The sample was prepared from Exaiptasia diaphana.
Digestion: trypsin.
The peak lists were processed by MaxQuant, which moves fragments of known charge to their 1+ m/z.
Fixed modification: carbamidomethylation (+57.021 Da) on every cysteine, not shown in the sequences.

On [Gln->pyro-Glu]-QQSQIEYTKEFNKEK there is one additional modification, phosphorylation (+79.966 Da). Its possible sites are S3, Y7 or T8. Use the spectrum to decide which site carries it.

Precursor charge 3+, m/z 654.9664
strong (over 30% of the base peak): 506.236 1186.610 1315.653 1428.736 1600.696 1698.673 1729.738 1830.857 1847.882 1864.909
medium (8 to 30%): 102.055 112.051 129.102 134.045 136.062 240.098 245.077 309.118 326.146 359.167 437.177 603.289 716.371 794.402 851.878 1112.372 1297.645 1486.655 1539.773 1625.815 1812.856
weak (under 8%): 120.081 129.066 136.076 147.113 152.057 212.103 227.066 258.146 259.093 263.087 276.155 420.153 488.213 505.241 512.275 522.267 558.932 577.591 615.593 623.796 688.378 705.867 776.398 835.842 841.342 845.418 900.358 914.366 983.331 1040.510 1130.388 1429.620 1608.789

Result: site S3, [Gln->pyro-Glu]-QQS[Phospho]QIEYTKEFNKEK. The signal assigned to y9 at 1186.610, y10 at 1315.653 and y11 at 1428.736 is compatible with S3 and not with Y7. A modification at S3 accounts for y9 at 1186.610, y10 at 1315.653 and y11 at 1428.736, whereas one at T8 does not.

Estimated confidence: 0.99
What each peak is:
- imm(E), 102.055
- imm(F), 120.081
- y1-H2O, 129.102
- imm(Y), 136.076
- y1, 147.113
- a2, 212.103
- b2, 240.098
- y2-H2O, 258.146
- y2, 276.155
- b3-H3PO4, 309.118
- b4-H3PO4, 437.177
- y8++, 512.275
- y11-H2O++, 705.867
- y6-H2O, 776.398
- y6, 794.402
- y9, 1186.610
- y10-H2O, 1297.645
- y10, 1315.653
- y11, 1428.736
- y12-NH3, 1539.773
- y13-H3PO4, 1625.815